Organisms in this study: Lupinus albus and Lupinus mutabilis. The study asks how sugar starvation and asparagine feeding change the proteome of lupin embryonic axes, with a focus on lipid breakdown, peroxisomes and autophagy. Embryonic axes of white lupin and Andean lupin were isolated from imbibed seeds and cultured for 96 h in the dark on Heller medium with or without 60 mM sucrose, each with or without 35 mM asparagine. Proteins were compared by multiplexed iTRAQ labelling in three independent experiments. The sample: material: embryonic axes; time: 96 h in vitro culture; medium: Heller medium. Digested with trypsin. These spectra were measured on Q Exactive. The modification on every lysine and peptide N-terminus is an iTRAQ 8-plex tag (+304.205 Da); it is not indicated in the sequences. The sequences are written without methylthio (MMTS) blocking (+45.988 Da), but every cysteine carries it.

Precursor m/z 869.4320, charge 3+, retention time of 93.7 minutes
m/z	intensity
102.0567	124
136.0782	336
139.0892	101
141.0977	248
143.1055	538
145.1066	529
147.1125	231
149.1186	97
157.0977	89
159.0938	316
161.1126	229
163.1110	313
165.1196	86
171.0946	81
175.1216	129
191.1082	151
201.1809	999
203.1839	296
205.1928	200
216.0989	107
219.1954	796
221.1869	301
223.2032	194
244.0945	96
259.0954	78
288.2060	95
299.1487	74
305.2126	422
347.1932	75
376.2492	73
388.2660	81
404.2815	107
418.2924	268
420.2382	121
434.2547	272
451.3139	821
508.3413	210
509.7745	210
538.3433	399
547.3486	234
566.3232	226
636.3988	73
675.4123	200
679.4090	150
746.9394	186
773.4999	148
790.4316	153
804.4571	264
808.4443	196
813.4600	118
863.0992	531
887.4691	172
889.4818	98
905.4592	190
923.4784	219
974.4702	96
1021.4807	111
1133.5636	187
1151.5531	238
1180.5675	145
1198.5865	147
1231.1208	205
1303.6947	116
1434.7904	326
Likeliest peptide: FNLEDTSSFQDLDDHSK (90%) / FNIEDTSSFQDLDDHSK (10%)
Modifications: only the fixed ones
Calculated monoisotopic mass: 2605.2757 Da
Precursor error: -0.6 ppm
Backbone bonds with an ion: 12 of 16
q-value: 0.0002
Neutral mass: 2605.274 Da
Identified fragments, taking the likeliest candidate:
mz,ion
451.3139,y1
538.3433,y2
675.4123,y3
790.4316,y4
905.4592,y5
509.7745,y6^2
1133.5636,y7
566.3232,b2
679.4090,b3
808.4443,b4
923.4784,b5
1198.5865,b8
887.4691,y5-18
1180.5675,b8-18
305.2126,intact tag